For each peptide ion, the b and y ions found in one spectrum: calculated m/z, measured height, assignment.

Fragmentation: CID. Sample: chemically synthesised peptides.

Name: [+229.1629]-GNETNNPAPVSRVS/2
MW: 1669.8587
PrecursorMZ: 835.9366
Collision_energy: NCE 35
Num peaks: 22
287.192 2 b(1)
361.219 1 y(3)
401.235 5 b(2)
448.251 5 y(4)
530.277 24 b(3)
631.325 8 b(4)
644.373 30 y(6)
715.410 4 y(7)
733.881 100 b(12)++
745.368 22 b(5)
783.415 46 b(13)++
812.462 43 y(8)
859.411 51 b(6)
926.505 12 y(9)
956.464 8 b(7)
1027.501 57 b(8)
1040.548 9 y(10)
1141.596 25 y(11)
1223.622 10 b(10)
1270.639 5 y(12)
1310.654 2 b(11)
1384.682 4 y(13)

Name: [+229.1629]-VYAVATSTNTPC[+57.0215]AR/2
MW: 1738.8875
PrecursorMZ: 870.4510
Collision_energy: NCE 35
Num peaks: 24
329.239 41 b(1)
406.187 1 y(3)
492.302 50 b(2)
503.239 28 y(4)
504.232 4 y(9)++
563.339 84 b(3)
604.287 11 y(5)
662.407 72 b(4)
718.330 13 y(6)
733.445 49 b(5)
819.378 20 y(7)
834.492 25 b(6)
906.410 33 y(8)
921.524 7 b(7)
1007.457 57 y(9)
1022.572 4 b(8)
1078.495 100 y(10)
1136.615 12 b(9)
1177.563 52 y(11)
1237.663 26 b(10)
1248.600 45 y(12)
1411.663 88 y(13)
1494.746 3 b(12)
1565.783 7 b(13)

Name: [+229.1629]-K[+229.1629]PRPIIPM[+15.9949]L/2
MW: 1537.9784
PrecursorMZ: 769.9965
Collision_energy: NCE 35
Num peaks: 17
279.137 2 y(2)
376.190 37 y(3)
428.260 1 y(7)++
469.321 2 b(4)++
489.274 3 y(4)
525.863 15 b(5)++
582.405 81 b(6)++
587.428 100 b(1)
602.358 4 y(5)
630.931 15 b(7)++
684.481 2 b(2)
699.411 4 y(6)
704.449 29 b(8)++
840.582 15 b(3)
952.565 76 y(8)
1050.719 8 b(5)
1163.803 95 b(6)

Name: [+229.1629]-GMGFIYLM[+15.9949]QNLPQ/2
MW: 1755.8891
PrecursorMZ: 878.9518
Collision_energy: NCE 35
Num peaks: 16
357.213 3 y(3)
418.232 2 b(2)
599.315 3 y(5)
622.322 4 b(4)
735.406 17 b(5)
746.350 6 y(6)
859.434 5 y(7)
898.469 9 b(6)
1011.553 13 b(7)
1022.498 10 y(8)
1135.582 2 y(9)
1158.589 6 b(8)
1286.647 3 b(9)
1339.672 1 y(11)
1400.690 5 b(10)
1513.774 100 b(11)

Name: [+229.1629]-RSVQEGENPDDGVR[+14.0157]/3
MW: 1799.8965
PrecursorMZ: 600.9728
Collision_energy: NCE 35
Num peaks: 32
189.135 8 y(1)
193.639 1 b(1)++
237.155 2 b(2)++
286.690 1 b(3)++
336.669 12 y(6)++
345.224 70 y(3)
350.719 7 b(4)++
386.271 2 b(1)
393.691 1 y(7)++
415.240 23 b(5)++
443.751 10 b(6)++
460.251 40 y(4)
508.272 47 b(7)++
551.244 7 y(10)++
565.294 41 b(8)++
572.372 3 b(3)
575.278 8 y(5)
613.820 4 b(9)++
671.333 99 b(10)++
672.331 56 y(6)
700.430 3 b(4)
728.847 100 b(11)++
757.358 15 b(12)++
786.374 16 y(7)
806.892 22 b(13)++
829.473 4 b(5)
886.494 3 b(6)
915.417 2 y(8)
972.438 11 y(9)
1015.537 7 b(7)
1101.481 2 y(10)
1129.580 7 b(8)

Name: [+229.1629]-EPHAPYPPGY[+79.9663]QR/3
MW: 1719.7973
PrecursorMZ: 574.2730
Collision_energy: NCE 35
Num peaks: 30
175.119 2 y(1)
273.607 2 y(3)++
297.166 12 b(3)++
332.684 15 b(4)++
350.644 6 y(5)++
359.213 19 b(1)
381.211 8 b(5)++
399.171 100 y(6)++
456.266 3 b(2)
462.742 59 b(6)++
480.702 5 y(7)++
511.269 6 b(7)++
529.229 35 y(8)++
546.207 9 y(3)
559.795 18 b(8)++
564.747 20 y(9)++
588.306 2 b(9)++
593.324 14 b(3)
603.229 3 y(4)
633.277 1 y(10)++
664.362 41 b(4)
681.803 18 y(11)++
700.281 13 y(5)
709.821 1 b(10)++
761.414 1 b(5)
773.850 4 b(11)++
797.334 45 y(6)
924.478 17 b(6)
960.398 3 y(7)
1057.450 8 y(8)

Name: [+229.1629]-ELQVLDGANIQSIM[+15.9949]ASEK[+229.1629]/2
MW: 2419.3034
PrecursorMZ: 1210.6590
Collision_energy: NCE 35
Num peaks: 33
359.213 4 b(1)
376.276 7 y(1)
472.297 4 b(2)
505.318 2 y(2)
592.350 9 y(3)
600.355 18 b(3)
663.387 7 y(4)
699.424 22 b(4)
747.395 4 y(12)++
810.423 9 y(5)
812.508 18 b(5)
923.507 2 y(6)
927.535 100 b(6)
984.556 4 b(7)
1010.539 11 y(7)
1055.593 13 b(8)
1138.598 11 y(8)
1169.636 53 b(9)
1251.682 7 y(9)
1282.720 16 b(10)
1365.724 9 y(10)
1410.779 13 b(11)
1436.762 2 y(11)
1493.783 60 y(12)
1497.811 4 b(12)
1608.810 11 y(13)
1610.895 7 b(13)
1721.894 9 y(14)
1757.931 4 b(14)
1820.963 4 y(15)
1828.968 2 b(15)
1916.000 2 b(16)
1949.021 2 y(16)

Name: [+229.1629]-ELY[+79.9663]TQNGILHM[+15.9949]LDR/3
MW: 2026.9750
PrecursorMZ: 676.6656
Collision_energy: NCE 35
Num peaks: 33
275.636 1 y(4)++
290.146 6 y(2)
344.166 26 y(5)++
359.213 18 b(1)
400.708 26 y(6)++
403.230 18 y(3)
457.250 14 y(7)++
472.297 29 b(2)
485.761 54 y(8)++
542.782 51 y(9)++
550.265 47 y(4)
606.811 19 y(10)++
657.335 17 y(11)++
687.324 49 y(5)
715.327 40 b(3)
739.866 51 b(10)++
778.850 6 y(12)++
800.408 92 y(6)
813.383 21 b(11)++
816.374 18 b(4)
835.392 8 y(13)++
869.925 15 b(12)++
913.492 11 y(7)
927.439 100 b(13)++
944.433 42 b(5)
970.514 19 y(8)
1058.476 24 b(6)
1084.557 10 y(9)
1115.497 24 b(7)
1212.615 3 y(10)
1228.581 17 b(8)
1313.663 3 y(11)
1341.665 15 b(9)

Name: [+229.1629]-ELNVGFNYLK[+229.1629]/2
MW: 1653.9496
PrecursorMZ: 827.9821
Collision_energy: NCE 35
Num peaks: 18
359.213 35 b(1)
376.276 36 y(1)
472.297 25 b(2)
489.360 24 y(2)
586.340 79 b(3)
652.423 22 y(3)
685.408 48 b(4)
742.430 24 b(5)
766.466 34 y(4)
889.498 19 b(6)
913.534 20 y(5)
970.556 100 y(6)
1003.541 23 b(7)
1069.624 31 y(7)
1166.604 29 b(8)
1183.667 39 y(8)
1279.688 30 b(9)
1296.751 29 y(9)

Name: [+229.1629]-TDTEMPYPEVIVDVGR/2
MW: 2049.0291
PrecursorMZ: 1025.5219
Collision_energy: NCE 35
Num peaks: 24
331.209 30 y(3)
446.245 36 b(2)
545.304 3 y(5)
547.292 11 b(3)
658.388 12 y(6)
676.335 66 b(4)
752.379 2 y(13)++
757.457 15 y(7)
807.376 59 b(5)
886.499 3 y(8)
904.428 6 b(6)
983.552 32 y(9)
1067.492 36 b(7)
1146.615 8 y(10)
1243.668 100 y(11)
1293.587 11 b(9)
1374.709 35 y(12)
1392.655 10 b(10)
1503.751 7 y(13)
1505.740 4 b(11)
1604.799 33 y(14)
1719.826 29 y(15)
1818.903 1 b(14)
1875.925 2 b(15)

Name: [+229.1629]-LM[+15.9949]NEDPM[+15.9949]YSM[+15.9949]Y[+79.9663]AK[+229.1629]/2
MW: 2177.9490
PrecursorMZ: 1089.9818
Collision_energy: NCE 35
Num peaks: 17
343.254 1 b(1)
376.276 5 y(1)
447.313 2 y(2)
604.333 2 b(3)
690.343 2 y(3)
733.375 6 b(4)
837.378 3 y(4)
848.402 100 b(5)
924.410 5 y(5)
945.455 2 b(6)
1234.509 2 y(7)
1255.554 4 b(8)
1331.561 66 y(8)
1342.586 1 b(9)
1446.588 4 y(9)
1689.674 1 y(11)
1803.688 2 b(12)